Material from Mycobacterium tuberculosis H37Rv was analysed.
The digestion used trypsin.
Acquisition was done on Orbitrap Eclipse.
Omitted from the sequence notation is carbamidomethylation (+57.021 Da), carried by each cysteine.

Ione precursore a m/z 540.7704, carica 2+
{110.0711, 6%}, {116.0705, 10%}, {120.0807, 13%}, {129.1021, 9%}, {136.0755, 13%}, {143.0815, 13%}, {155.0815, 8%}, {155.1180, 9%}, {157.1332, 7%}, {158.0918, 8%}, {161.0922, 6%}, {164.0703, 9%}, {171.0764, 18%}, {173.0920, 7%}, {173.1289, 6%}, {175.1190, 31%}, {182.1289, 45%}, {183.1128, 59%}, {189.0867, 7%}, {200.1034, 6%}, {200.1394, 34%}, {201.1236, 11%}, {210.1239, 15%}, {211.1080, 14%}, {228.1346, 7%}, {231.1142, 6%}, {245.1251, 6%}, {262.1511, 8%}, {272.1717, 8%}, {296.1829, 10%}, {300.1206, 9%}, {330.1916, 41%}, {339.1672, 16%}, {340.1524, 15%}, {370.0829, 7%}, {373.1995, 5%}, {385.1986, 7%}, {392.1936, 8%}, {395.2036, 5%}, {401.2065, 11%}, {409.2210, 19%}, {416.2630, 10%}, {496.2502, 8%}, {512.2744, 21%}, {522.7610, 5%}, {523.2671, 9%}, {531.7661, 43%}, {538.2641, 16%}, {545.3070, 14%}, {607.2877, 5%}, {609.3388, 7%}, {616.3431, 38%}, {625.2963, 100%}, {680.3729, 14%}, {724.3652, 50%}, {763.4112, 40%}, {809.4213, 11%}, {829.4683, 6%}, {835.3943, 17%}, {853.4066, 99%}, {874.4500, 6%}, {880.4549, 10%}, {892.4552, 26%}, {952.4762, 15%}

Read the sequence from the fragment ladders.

Precursor record: m/z 540.7704 | charge 2+ | neutral mass 1079.526 Da.

y series, reading in from the C-terminus, initial value water plus a proton (19.018):
y1 175.1190: +156.1012 = R
y2 262.1511: +87.0321 = S
y3 409.2210: +147.0699 = F
y4 538.2641: +129.0431 = E
y5 625.2963: +87.0322 = S
y6 724.3652: +99.0689 = V
y7 853.4066: +129.0414 = E
y8 952.4762: +99.0696 = V
MH+ minus the last y ion: 128.06 = Q

The peptide in the match is QVEVSEFSR, at 1079.525 Da by calculation.

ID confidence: 0.99
Ions assigned:
imm. F 120.0807
y1-NH3 158.0918
y1 175.1190
a2 200.1394
b2-H2O 210.1239
b2-NH3 211.1080
b2 228.1346
y2-NH3 245.1251
y2 262.1511
b3-H2O 339.1672
b3-NH3 340.1524
y3-NH3 392.1936
y3 409.2210
prec-H2O++ 531.7661
y4 538.2641
y5-H2O 607.2877
y5 625.2963
y6 724.3652
y7-H2O 835.3943
y7 853.4066
y8 952.4762
Likely also present: GAAAEALTGYR [z=2] - b3 200.1034, y3 395.2036, y4 496.2502, y5 609.3388, y6 680.3729, y7 809.4213, y8 880.4549